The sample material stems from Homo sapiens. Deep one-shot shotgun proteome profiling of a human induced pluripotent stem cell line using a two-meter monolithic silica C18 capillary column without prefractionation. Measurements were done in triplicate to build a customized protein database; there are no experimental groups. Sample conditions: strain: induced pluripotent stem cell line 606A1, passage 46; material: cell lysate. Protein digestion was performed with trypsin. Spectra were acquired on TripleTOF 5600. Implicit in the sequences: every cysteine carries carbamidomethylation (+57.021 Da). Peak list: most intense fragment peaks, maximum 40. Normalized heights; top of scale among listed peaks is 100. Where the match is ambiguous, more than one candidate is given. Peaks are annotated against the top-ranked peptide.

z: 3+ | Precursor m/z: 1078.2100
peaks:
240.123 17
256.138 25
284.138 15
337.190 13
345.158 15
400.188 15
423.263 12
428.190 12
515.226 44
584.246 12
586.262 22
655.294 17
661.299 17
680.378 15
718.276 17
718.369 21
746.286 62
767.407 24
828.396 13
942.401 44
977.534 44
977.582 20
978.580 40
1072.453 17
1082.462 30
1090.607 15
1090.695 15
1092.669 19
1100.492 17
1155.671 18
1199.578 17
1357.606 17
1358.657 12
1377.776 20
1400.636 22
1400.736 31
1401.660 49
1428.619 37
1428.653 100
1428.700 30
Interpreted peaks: y3 423.263, y5 680.378, y6 767.407, y8 977.534, y12 1377.776, b3 400.188, b4 515.226, b5 586.262, b6 746.286, b8 942.401, b10 1100.492, b13 1357.606, b14 1428.653, b10-H2O 1082.462, internal PW 284.138, internal SWA 345.158, internal PWGS 428.190
Peptide matches:
1) RNEDACPVGTVSAAPWGSSSILPISWAYIK (0.90)
Modified residues: only the fixed ones; Monoisotopic mass: 3231.6023 Da; Mass error: +1.8 ppm; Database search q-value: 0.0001; Protein's organism: Homo sapiens; Stretches of unproven order: R1-E3, P7-V8, G9-T10, V11-A13, P15-S18, S19-L22, P23-I24, W26-A27, Y28-K30